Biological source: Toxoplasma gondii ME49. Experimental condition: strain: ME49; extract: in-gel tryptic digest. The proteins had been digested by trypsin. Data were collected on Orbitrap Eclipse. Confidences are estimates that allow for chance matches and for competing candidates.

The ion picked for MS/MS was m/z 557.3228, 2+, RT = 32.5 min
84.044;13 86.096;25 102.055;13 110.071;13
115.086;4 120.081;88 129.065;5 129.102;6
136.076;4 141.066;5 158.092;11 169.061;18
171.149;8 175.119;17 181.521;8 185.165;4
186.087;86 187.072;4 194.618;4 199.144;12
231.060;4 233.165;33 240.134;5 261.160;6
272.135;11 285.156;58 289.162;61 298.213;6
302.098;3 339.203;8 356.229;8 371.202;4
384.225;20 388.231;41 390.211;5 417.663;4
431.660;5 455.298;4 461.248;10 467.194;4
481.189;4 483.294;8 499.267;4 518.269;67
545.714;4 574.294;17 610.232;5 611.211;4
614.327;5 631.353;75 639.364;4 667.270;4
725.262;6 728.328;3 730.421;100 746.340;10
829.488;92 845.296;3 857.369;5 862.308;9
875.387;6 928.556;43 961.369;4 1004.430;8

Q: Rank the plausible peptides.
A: GQVVVIGATNR
ID confidence: high, 99%

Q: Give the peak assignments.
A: imm. Q-NH3 84.044 | imm. L/I 86.096 | internal GA 129.065 | a2 158.092 | b2-NH3 169.061 | internal VV-CO 171.149 | y1 175.119 | b2 186.087 | internal VV 199.144 | y2-NH3 272.135 | b3 285.156 | y2 289.162 | internal VVV 298.213 | a4 356.229 | b4 384.225 | y3 390.211 | a5 455.298 | y4 461.248 | b5 483.294 | y5 518.269 | y6-NH3 614.327 | y6 631.353 | y7 730.421 | y8 829.488 | y9 928.556

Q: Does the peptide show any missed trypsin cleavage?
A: No missed cleavages.